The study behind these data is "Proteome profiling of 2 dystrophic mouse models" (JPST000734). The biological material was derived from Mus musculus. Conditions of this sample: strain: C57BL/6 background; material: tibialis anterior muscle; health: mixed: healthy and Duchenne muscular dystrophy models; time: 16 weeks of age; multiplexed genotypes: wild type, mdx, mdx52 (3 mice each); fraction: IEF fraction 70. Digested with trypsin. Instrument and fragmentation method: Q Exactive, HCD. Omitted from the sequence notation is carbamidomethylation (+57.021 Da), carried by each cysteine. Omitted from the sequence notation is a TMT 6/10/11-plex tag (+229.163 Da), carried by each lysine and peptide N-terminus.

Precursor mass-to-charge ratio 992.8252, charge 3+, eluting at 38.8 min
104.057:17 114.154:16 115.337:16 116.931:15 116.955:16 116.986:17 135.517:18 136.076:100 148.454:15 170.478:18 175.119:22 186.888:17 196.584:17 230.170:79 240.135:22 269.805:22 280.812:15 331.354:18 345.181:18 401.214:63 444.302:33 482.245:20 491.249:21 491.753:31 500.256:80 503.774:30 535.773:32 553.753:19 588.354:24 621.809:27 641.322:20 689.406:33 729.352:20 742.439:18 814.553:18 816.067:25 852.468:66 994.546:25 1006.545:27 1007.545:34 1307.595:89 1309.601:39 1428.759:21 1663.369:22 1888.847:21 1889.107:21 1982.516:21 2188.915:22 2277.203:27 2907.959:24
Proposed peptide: TIGSTYM(ox)AATGLSAVPSQEHAQEPER (90%)
Monoisotopic mass: 2975.4498 Da
Error: +1.3 ppm
Intensity explained: 42%
Backbone bonds with an ion: 8 of 25
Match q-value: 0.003
Taxon: Mus musculus
Residues the ladder does not order: T1-I2, G3-S4, M7-V15, P16-H20, A21-E23, P24-E25
Fragment ions:
- 175.119: y1
- 401.214: y3
- 729.352: y6
- 1307.595: y11
- 444.302: b2
- 588.354: b4
- 689.406: b5
- 852.468: b6
- 553.753: y9-NH3(2+)
- 1006.545: b8-CH4SO
- 136.076: Y immonium
- 230.170: whole tag
- 1007.545: b8-CH4SO isotope